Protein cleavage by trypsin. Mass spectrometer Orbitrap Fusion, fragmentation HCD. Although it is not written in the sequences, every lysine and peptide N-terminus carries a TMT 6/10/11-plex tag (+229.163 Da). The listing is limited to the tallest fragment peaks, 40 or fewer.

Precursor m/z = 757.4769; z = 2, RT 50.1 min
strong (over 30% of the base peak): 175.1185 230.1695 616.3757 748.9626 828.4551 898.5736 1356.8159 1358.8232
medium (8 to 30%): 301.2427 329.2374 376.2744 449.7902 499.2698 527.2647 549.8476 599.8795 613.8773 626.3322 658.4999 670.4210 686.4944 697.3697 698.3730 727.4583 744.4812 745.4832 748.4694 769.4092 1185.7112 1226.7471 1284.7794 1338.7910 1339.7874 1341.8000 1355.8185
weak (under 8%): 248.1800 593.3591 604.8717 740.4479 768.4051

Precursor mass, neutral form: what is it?
1512.939 Da, the result of (m/z minus 1.00728) times 2.

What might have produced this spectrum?
VKPDISQLR
Assignment confidence: confident

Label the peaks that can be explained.
175.1185: y1 | 230.1695: tag ion | 301.2427: a1 | 329.2374: b1 | 449.7902: b4^2+ | 549.8476: b6^2+ | 593.3591: y8^2+ | 604.8717: b7-18^2+ | 613.8773: b7^2+ | 616.3757: y5 | 658.4999: a2 | 670.4210: b8^2+ | 686.4944: b2 | 748.4694: precursor-18^2+ | 748.9626: precursor-17^2+ | 828.4551: y7 | 898.5736: b4 | 1185.7112: y8 | 1226.7471: b7

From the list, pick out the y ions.
y1, y5, y7 and y8.

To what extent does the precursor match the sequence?
Error -0.1 ppm vs. calculated m/z 757.4770.

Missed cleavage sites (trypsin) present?
No site was missed.

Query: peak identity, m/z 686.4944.
The signal at m/z 686.4944 is annotated b2: the first 2 residues (VK), charge 1+.